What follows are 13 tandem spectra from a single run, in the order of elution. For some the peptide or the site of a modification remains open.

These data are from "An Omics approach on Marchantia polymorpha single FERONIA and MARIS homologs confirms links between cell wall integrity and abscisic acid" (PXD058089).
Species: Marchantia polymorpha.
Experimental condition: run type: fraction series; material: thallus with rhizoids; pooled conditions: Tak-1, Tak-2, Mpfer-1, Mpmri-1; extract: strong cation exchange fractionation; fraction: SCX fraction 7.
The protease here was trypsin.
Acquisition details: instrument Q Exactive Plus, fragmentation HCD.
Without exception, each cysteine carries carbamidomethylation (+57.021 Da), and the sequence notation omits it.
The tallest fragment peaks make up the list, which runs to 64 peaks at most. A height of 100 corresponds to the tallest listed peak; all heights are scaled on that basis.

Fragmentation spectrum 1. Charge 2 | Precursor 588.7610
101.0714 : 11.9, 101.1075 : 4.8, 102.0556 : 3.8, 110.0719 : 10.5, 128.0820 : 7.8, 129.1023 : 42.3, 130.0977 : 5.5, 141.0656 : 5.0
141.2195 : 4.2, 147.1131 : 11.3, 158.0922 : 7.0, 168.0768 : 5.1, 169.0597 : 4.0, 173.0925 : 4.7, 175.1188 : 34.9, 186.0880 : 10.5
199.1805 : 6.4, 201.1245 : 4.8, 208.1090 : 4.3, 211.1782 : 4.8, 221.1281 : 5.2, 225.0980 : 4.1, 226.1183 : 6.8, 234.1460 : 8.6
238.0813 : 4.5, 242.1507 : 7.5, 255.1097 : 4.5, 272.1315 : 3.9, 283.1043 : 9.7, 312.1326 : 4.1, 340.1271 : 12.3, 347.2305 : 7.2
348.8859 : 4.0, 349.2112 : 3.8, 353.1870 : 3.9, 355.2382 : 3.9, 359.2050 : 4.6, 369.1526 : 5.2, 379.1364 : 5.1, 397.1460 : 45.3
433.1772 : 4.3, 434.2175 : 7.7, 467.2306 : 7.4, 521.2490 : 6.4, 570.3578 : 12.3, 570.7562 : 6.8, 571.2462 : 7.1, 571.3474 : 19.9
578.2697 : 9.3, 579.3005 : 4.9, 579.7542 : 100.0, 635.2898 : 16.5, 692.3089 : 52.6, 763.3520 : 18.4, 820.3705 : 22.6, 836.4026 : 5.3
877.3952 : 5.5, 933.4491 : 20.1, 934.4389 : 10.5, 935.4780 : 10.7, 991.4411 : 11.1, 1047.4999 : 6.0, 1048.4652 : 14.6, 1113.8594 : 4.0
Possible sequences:
- QGGGGGAGGGSGW(+15.99)R (confidence 75%)
Precursor neutral mass: 1175.507 Da
Ions assigned: a1 101.0714 | a2 158.0922 | b2-H2O 168.0768 | b2-NH3 169.0597 | y1 175.1188 | b2 186.0880 | b3-H2O 225.0980 | b4-NH3 283.1043 | b5-NH3 340.1271 | b6-NH3 397.1460 | y3 434.2175 | y4 521.2490 | y5 578.2697 | precursor-H2O++ 579.7542 | y6 635.2898 | y7 692.3089 | y8 763.3520 | y9 820.3705 | y10 877.3952 | y12 991.4411 | y13 1048.4652

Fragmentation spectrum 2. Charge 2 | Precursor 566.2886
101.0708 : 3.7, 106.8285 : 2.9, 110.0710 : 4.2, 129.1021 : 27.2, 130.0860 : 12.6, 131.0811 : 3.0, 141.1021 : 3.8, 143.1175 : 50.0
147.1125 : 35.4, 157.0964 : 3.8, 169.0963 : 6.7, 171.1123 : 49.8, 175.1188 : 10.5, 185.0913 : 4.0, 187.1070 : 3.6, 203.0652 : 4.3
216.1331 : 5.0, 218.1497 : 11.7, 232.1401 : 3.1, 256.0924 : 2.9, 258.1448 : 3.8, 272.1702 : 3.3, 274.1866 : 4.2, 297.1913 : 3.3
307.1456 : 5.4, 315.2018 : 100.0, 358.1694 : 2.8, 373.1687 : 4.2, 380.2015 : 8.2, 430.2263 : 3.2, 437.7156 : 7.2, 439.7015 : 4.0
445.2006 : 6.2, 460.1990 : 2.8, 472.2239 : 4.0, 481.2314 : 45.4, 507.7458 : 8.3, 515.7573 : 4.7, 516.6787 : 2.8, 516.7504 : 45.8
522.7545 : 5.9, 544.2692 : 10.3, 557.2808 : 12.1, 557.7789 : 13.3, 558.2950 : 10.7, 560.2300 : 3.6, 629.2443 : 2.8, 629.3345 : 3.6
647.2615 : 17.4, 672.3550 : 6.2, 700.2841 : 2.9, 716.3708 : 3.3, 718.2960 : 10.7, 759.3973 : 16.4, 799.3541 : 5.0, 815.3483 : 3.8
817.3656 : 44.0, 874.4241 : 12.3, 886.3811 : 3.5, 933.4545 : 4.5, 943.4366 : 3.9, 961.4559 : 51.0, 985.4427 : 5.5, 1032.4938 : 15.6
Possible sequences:
- VASDSKNDPAK (confidence 90%)
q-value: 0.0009; Precursor neutral mass: 1130.563 Da; Order not fixed by the main ion series: none
Ions assigned: y1-H2O 129.1021 | y1-NH3 130.0860 | int. PA-CO 141.1021 | a2 143.1175 | y1 147.1125 | int. PA 169.0963 | b2 171.1123 | int. SD 203.0652 | int. SK 216.1331 | y2 218.1497 | b3 258.1448 | y3-H2O 297.1913 | y3 315.2018 | int. KND 358.1694 | b4 373.1687 | y7++ 380.2015 | y4 430.2263 | y8++ 437.7156 | int. DSKN 445.2006 | b5 460.1990 | y9-H2O++ 472.2239 | y9++ 481.2314 | y10-H2O++ 507.7458 | y10++ 516.7504 | y5 544.2692 | precursor-H2O++ 557.2808 | precursor-H2O++ isotope 557.7789 | y7 759.3973 | b8-H2O 799.3541 | b8 817.3656 | y8 874.4241 | y9-H2O 943.4366 | y9 961.4559 | y10 1032.4938

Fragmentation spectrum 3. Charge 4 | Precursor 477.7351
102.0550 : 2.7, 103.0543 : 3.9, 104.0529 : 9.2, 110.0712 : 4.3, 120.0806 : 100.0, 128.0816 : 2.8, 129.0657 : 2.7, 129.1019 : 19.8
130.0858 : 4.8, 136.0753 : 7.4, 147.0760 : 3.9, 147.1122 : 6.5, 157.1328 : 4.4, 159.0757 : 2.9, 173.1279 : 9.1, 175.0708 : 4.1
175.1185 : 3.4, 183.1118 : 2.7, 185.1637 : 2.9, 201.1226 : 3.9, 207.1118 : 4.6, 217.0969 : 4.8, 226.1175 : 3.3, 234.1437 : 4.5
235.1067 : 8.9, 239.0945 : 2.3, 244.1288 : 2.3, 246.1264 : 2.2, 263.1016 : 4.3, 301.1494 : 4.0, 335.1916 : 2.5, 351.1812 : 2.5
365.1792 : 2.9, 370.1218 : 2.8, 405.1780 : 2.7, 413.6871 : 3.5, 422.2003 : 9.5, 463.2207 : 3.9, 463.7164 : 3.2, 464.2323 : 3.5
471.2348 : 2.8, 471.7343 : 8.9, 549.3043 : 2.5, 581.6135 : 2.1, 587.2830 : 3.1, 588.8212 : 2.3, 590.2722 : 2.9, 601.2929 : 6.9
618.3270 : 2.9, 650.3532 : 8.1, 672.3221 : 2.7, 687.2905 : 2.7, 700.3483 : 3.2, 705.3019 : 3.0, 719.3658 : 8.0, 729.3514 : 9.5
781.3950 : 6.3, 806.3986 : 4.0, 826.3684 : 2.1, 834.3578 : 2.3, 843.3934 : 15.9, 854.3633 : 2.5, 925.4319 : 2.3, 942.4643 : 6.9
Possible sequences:
- FDDKTGTSIVNGAHETSK picked at isotope +1 (confidence 99%)
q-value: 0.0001; Precursor neutral mass: 1906.911 Da (M+1 peak); Order not fixed by the main ion series: D3-I9, G12-A13
Ions assigned: immonium E 102.0550 | immonium H 110.0712 | immonium F 120.0806 | int. GA 129.0657 | y1-H2O 129.1019 | y1-NH3 130.0858 | y1 147.1122 | int. TG 159.0757 | int. SI-CO 173.1279 | int. SI-H2O 183.1118 | int. SI 201.1226 | y2 234.1437 | a2 235.1067 | int. DK 244.1288 | b2 263.1016 | y5++ 301.1494 | y3 335.1916 | y7++ 365.1792 | y8-NH3++ 413.6871 | y8++ 422.2003 | y9-NH3++ 463.2207 | y4 464.2323 | y9++ 471.7343 | y17+++ 587.2830 | y5 601.2929 | y7 729.3514 | y8-NH3 826.3684 | b8-H2O 834.3578 | y8 843.3934 | y9-NH3 925.4319 | y9 942.4643

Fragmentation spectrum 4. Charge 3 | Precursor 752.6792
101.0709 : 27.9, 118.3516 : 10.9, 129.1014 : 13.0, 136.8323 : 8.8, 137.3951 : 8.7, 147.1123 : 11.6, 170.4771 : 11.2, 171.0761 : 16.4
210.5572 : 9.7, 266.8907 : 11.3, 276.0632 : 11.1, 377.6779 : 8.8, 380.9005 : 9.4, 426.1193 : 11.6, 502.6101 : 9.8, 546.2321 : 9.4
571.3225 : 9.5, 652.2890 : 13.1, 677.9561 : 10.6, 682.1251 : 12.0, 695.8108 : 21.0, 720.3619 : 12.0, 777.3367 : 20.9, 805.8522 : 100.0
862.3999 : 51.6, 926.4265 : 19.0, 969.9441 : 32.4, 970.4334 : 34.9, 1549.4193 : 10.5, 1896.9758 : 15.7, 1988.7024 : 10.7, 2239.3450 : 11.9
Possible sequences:
- STQSQLGYSPSGEERDEATGR picked at isotope +1 (confidence 90%)
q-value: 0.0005; Precursor neutral mass: 2255.016 Da (M+1 peak); Order not fixed by the main ion series: S1-Q3, P10-R21
Ions assigned: immonium Q 101.0709 | b2-H2O 171.0761 | y12++ 652.2890 | y13++ 695.8108 | y14++ 777.3367 | y15++ 805.8522 | y16++ 862.3999 | y17++ 926.4265 | y18++ 969.9441

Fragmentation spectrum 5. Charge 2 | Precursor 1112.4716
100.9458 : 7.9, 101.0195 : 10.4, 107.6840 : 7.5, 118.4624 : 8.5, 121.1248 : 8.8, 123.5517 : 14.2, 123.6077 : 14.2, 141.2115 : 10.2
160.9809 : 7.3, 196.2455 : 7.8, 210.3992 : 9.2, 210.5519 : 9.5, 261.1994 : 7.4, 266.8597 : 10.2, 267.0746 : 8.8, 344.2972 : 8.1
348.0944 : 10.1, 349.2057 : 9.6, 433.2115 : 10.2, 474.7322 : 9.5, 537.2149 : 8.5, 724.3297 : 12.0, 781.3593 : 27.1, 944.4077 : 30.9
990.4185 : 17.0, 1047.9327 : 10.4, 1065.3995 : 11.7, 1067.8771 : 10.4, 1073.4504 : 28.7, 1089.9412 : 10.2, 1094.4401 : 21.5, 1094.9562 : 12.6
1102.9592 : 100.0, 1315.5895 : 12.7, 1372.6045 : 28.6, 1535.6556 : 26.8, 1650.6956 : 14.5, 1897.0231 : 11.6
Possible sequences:
- ENGGSQDYGGGKEYGGSFGSNR picked at isotope +1 (confidence 70%)
- EN(+0.98)GGSQDYGGGKEYGGSFGSNR (confidence 15%)
Precursor neutral mass: 2222.929 Da (M+1 peak)
Ions assigned under the best match: y4 433.2115 | y7 724.3297 | y8 781.3593 | y9 944.4077 | y20++ 990.4185 | y10 1073.4504 | precursor-H2O++ 1102.9592 | y13 1315.5895 | y14 1372.6045 | y15 1535.6556 | y16 1650.6956

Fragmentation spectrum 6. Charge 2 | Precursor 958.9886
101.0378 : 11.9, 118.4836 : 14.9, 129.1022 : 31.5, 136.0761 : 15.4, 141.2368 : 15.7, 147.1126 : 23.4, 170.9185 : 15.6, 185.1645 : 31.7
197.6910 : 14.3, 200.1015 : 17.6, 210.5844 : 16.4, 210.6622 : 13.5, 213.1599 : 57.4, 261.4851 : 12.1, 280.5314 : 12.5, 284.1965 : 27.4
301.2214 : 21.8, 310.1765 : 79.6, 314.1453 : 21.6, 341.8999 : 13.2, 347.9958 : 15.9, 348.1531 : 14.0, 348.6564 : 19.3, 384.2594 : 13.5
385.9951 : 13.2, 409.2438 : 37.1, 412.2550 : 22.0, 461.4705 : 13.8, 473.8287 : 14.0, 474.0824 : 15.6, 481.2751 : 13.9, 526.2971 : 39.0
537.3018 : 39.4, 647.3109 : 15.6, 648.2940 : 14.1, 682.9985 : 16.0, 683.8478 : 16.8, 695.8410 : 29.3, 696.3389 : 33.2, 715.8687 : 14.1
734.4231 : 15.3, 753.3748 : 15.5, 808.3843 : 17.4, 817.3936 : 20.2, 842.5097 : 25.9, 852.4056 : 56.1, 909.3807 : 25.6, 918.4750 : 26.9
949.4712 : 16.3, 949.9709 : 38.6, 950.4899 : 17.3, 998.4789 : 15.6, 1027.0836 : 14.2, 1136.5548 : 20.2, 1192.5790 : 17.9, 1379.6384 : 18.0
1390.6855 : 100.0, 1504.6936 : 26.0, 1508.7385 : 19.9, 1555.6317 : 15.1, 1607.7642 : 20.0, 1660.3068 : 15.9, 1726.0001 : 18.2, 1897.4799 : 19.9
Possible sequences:
- IVAQNPTGHTCTVQVYK picked at isotope +1 (confidence 99%)
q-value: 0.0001; Precursor neutral mass: 1915.963 Da (M+1 peak); Order not fixed by the main ion series: I1-V2, G8-H9, T10-V13
Ions assigned: y1-H2O 129.1022 | immonium Y 136.0761 | y1 147.1126 | a2 185.1645 | int. AQ 200.1015 | b2 213.1599 | b3 284.1965 | y2 310.1765 | int. AQN 314.1453 | a4 384.2594 | y3 409.2438 | b4 412.2550 | b5 526.2971 | y4 537.3018 | y11++ 647.3109 | y12++ 695.8410 | y12++ isotope 696.3389 | y14-NH3++ 808.3843 | y15++ 852.4056 | b9 918.4750 | precursor-H2O++ 949.4712 | precursor-NH3++ 949.9709 | y8 998.4789 | y10 1192.5790 | y12 1390.6855

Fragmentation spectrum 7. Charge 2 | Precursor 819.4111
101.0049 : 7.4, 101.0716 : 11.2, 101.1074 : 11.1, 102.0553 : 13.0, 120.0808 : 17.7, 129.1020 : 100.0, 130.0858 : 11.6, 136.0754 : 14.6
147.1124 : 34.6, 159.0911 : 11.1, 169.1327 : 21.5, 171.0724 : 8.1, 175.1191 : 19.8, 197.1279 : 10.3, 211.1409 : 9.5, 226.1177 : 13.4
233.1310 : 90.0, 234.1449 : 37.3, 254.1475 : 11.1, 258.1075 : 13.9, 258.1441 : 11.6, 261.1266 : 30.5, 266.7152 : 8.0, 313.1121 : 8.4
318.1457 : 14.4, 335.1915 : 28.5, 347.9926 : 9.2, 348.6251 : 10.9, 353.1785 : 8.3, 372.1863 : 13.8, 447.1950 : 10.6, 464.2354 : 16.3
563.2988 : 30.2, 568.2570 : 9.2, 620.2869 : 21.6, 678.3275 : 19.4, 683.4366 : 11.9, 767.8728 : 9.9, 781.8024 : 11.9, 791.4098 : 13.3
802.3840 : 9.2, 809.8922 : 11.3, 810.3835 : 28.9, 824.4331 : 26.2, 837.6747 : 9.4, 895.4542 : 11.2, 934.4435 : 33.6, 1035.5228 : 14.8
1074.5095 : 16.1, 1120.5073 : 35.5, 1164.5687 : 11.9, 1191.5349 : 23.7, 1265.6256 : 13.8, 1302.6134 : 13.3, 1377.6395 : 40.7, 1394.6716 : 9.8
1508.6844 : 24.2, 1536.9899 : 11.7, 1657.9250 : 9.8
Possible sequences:
- KNETEMLLDVETSK picked at isotope +1 (confidence 99%)
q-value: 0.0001; Precursor neutral mass: 1636.808 Da (M+1 peak); Order not fixed by the main ion series: K1-N2, M6-L7
Ions assigned: a1 101.1074 | immonium E 102.0553 | y1-H2O 129.1020 | y1-NH3 130.0858 | y1 147.1124 | b2-NH3 226.1177 | y2 234.1449 | y3 335.1915 | b3 372.1863 | y4 464.2354 | y5 563.2988 | y6 678.3275 | y7 791.4098 | precursor-H2O++ 809.8922 | precursor-NH3++ 810.3835 | y9 1035.5228 | b9 1074.5095 | y10 1164.5687 | y11 1265.6256 | b11 1302.6134 | y12-NH3 1377.6395 | y12 1394.6716

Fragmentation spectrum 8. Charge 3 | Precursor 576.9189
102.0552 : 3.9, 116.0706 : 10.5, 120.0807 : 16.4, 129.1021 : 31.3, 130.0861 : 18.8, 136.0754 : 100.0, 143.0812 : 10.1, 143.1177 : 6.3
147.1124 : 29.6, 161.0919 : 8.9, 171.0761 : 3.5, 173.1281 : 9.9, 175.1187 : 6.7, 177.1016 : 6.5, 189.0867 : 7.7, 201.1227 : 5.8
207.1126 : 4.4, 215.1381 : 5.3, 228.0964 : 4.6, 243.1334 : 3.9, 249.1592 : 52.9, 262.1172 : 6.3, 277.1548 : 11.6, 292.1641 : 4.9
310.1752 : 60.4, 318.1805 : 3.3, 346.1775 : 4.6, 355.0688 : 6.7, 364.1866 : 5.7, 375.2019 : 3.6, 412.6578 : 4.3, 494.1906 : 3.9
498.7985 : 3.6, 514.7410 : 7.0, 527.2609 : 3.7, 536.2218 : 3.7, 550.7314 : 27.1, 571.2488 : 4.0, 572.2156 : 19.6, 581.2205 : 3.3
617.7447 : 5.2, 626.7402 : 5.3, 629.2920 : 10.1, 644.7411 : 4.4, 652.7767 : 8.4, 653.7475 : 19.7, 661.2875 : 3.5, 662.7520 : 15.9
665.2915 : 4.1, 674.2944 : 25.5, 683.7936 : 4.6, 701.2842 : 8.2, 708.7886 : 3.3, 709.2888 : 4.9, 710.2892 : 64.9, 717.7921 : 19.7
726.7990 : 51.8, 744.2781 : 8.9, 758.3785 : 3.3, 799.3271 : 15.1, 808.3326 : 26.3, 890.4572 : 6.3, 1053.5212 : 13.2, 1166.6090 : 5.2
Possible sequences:
- LYSIASSAPGDFGDYK with a calcium ion in place of two protons (+37.947 Da) (unlocalised) (confidence 90%)
Precursor neutral mass: 1727.735 Da
Ions assigned: immonium F 120.0807 | y1-H2O 129.1021 | y1-NH3 130.0861 | immonium Y 136.0754 | y1 147.1124 | int. SI-CO 173.1281 | int. SI 201.1227 | a2 249.1592 | b2 277.1548 | y2-H2O 292.1641 | y2 310.1752 | b3-H2O 346.1775 | b3 364.1866 | precursor-NH3+++ 571.2488 | y12-H2O++ 617.7447 | y12++ 626.7402 | y5 629.2920 | y14-H2O++ 717.7921 | y14++ 726.7990 | y15-H2O++ 799.3271 | y15++ 808.3326 | b9 890.4572

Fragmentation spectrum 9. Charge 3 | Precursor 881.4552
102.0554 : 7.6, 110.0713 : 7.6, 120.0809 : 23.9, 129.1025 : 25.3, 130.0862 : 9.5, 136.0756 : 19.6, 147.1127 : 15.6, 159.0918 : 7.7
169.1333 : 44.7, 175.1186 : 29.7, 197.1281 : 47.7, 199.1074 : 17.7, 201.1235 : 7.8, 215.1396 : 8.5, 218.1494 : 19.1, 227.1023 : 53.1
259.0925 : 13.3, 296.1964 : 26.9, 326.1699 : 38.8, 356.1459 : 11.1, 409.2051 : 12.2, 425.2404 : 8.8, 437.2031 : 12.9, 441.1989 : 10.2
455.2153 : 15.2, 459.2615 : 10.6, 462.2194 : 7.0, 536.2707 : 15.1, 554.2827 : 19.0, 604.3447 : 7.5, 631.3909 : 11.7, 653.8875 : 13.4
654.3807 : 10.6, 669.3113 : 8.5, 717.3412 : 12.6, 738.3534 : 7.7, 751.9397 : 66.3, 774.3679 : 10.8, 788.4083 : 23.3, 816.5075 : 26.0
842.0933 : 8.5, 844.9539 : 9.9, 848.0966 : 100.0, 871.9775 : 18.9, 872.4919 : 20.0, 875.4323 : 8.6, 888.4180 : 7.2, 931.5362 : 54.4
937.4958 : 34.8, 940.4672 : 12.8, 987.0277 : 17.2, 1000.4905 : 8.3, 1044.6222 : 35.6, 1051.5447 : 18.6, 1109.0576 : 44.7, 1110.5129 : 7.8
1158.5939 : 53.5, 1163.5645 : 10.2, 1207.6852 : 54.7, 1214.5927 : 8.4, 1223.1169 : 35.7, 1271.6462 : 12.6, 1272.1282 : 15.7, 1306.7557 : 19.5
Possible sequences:
- VPEVDEVNALPRPAVDVHELEDAK picked at isotope +1 (confidence 99%)
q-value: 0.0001; Precursor neutral mass: 2641.344 Da (M+1 peak); Order not fixed by the main ion series: N8-A9, P11-D16, V17-L20, E21-D22
Ions assigned: immonium E 102.0554 | immonium H 110.0713 | y1-H2O 129.1025 | y1-NH3 130.0862 | y1 147.1127 | a2 169.1333 | b2 197.1281 | y2-NH3 201.1235 | y2 218.1494 | b3 326.1699 | b4 425.2404 | int. PEVD 441.1989 | y4 462.2194 | b6 669.3113 | y14++ 788.4083 | y15++ 844.9539 | y23+++ 848.0966 | precursor-NH3+++ 875.4323 | y17++ 937.4958 | y8 940.4672 | y18++ 987.0277 | y19++ 1051.5447 | y20++ 1109.0576 | y21++ 1158.5939 | y22-NH3++ 1214.5927 | y22++ 1223.1169 | y23++ 1271.6462

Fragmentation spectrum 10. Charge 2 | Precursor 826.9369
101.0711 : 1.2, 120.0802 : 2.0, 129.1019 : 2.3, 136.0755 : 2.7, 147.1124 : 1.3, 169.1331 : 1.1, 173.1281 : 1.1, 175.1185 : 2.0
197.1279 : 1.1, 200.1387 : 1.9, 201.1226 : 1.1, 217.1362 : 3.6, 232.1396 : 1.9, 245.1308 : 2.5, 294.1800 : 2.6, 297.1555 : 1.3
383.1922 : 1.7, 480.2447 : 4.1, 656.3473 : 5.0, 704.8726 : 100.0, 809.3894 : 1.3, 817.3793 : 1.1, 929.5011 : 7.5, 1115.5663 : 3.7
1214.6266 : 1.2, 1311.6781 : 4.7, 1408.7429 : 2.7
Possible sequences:
- MLPPVGEPITSLGEGR (confidence 90%)
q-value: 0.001; Precursor neutral mass: 1651.859 Da; Order not fixed by the main ion series: M1-L2, G6-E7, P8-E14
Ions assigned: int. PV-CO 169.1331 | int. SL-CO 173.1281 | y1 175.1185 | int. PV 197.1279 | int. SL 201.1226 | a2 217.1362 | y2 232.1396 | b2 245.1308 | int. PPV 294.1800 | int. PVGE 383.1922 | int. PPVGE 480.2447 | y13++ 656.3473 | y14++ 704.8726 | y9 929.5011 | y11 1115.5663 | y12 1214.6266 | y13 1311.6781 | y14 1408.7429

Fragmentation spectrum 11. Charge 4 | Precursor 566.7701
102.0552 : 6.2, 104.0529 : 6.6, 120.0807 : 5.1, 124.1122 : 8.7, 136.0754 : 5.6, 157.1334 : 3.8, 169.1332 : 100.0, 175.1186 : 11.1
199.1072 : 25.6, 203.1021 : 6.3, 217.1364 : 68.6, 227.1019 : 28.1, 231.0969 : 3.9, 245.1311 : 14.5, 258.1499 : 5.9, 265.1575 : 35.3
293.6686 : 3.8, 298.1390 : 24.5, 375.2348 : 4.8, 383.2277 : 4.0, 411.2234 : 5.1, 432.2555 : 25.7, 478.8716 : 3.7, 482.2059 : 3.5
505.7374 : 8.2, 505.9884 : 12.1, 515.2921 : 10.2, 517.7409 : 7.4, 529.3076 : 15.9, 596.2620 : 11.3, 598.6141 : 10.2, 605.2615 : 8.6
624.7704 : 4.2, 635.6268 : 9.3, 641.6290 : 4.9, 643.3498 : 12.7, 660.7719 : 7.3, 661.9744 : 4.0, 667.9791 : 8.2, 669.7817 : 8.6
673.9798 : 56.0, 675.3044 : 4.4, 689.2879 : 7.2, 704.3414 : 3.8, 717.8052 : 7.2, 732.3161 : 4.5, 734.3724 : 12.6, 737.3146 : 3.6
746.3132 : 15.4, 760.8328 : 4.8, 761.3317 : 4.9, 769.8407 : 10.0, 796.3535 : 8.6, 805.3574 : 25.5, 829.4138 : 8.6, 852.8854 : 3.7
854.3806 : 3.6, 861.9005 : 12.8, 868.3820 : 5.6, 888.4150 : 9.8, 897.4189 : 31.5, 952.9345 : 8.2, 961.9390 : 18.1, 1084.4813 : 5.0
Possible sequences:
- LMPEAIASIENVEGEGGPGSLR + a calcium ion in place of two protons (+37.947 Da) (site open) (confidence 90%)
Precursor neutral mass: 2263.051 Da
Ions assigned: immonium E 102.0552 | immonium M 104.0529 | y1 175.1186 | int. PE-CO 199.1072 | a2 217.1364 | int. PE 227.1019 | b2 245.1311 | y5++ 265.1575 | y6++ 293.6686 | int. PEA 298.1390 | y3 375.2348 | int. PEAI 411.2234 | y4 432.2555 | y20++++ 505.7374 | y20++++ isotope 505.9884 | y5 529.3076 | y12++ 605.2615 | y7 643.3498 | y13-H2O++ 660.7719 | y13++ 669.7817 | y14-NH3++ 717.8052 | y15-H2O++ 760.8328 | y15-NH3++ 761.3317 | y15++ 769.8407 | y16-H2O++ 796.3535 | y16++ 805.3574 | y9 829.4138 | y17++ 861.9005 | y18-H2O++ 888.4150 | y18++ 897.4189 | y19-H2O++ 952.9345 | y19++ 961.9390

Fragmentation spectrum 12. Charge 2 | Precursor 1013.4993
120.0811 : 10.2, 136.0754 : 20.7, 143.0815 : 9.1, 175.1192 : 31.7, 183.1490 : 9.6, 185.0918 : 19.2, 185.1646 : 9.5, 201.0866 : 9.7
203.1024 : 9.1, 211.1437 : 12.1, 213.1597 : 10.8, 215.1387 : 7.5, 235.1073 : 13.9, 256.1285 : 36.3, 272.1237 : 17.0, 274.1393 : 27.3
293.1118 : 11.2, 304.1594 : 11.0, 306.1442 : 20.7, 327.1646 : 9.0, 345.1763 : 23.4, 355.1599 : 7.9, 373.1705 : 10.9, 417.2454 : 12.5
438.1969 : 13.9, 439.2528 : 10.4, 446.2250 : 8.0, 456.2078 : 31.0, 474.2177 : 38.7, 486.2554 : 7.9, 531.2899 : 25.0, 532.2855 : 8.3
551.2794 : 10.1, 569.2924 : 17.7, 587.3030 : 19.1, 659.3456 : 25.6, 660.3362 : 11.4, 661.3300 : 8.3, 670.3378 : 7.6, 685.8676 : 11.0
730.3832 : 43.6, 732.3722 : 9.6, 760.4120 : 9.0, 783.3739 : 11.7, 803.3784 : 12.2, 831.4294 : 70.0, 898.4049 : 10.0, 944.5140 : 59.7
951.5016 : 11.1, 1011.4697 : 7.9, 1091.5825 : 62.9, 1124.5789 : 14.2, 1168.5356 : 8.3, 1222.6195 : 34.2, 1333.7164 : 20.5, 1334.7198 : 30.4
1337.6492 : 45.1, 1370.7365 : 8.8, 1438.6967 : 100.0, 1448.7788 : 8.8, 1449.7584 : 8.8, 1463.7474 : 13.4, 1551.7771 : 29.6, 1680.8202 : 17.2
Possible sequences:
- TTAAEITDMFLTAQNLER picked at isotope +1 (confidence 99%)
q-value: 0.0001; Precursor neutral mass: 2024.984 Da (M+1 peak); Order not fixed by the main ion series: none
Ions assigned: immonium F 120.0811 | int. AA 143.0815 | y1 175.1192 | b2-H2O 185.0918 | int. AE 201.0866 | b2 203.1024 | int. IT 215.1387 | b3-H2O 256.1285 | int. AAE 272.1237 | b3 274.1393 | y2 304.1594 | b4-H2O 327.1646 | b4 345.1763 | int. TAAE 373.1705 | y3 417.2454 | a5 446.2250 | b5-H2O 456.2078 | b5 474.2177 | y4 531.2899 | b6-H2O 569.2924 | b6 587.3030 | y5 659.3456 | b7-H2O 670.3378 | y6 730.3832 | b8 803.3784 | y7 831.4294 | y8 944.5140 | y9 1091.5825 | y10 1222.6195 | y11 1337.6492 | y12 1438.6967 | y13 1551.7771 | y14 1680.8202

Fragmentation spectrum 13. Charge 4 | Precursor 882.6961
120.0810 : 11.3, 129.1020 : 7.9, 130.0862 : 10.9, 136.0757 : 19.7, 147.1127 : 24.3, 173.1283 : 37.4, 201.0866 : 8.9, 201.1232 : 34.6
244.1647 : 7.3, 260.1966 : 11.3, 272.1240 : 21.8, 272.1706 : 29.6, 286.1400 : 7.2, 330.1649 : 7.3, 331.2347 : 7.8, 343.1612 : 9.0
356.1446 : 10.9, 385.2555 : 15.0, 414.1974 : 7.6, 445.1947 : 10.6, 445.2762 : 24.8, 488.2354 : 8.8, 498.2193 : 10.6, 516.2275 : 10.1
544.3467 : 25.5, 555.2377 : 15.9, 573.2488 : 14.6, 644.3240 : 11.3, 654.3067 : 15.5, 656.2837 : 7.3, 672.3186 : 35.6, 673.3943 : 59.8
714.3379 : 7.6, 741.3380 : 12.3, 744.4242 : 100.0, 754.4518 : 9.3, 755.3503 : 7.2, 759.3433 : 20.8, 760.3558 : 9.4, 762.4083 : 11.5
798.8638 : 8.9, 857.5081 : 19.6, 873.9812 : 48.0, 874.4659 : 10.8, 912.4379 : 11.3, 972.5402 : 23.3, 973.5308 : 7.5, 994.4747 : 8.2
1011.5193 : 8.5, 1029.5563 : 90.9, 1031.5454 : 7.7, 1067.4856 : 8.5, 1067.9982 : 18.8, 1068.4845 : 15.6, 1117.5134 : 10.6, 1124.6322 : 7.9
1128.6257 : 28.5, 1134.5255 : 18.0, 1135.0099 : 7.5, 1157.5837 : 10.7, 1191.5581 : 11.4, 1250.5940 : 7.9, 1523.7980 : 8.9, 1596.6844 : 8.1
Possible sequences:
- SLEDAGVSPEEVNYINAHATSTIVGDLAEVNALK picked at isotope +1 (confidence 95%)
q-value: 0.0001; Precursor neutral mass: 3526.755 Da (M+1 peak); Order not fixed by the main ion series: S1-L2, P9-I23
Ions assigned: y1-H2O 129.1020 | y1-NH3 130.0862 | immonium Y 136.0757 | y1 147.1127 | a2 173.1283 | int. AE 201.0866 | b2 201.1232 | y2 260.1966 | int. VGD 272.1240 | int. GDL 286.1400 | b3 330.1649 | y3 331.2347 | int. EVN 343.1612 | int. PEE 356.1446 | int. AEVN 414.1974 | b4 445.1947 | y4 445.2762 | a5 488.2354 | b5-H2O 498.2193 | b5 516.2275 | y5 544.3467 | b6-H2O 555.2377 | b6 573.2488 | a7 644.3240 | b7-H2O 654.3067 | b7 672.3186 | y6 673.3943 | b8-H2O 741.3380 | y7 744.4242 | b8 759.3433 | y8 857.5081 | y9 972.5402 | y10 1029.5563 | y11 1128.6257 | b22-H2O++ 1134.5255 | b22-NH3++ 1135.0099 | b23-NH3++ 1191.5581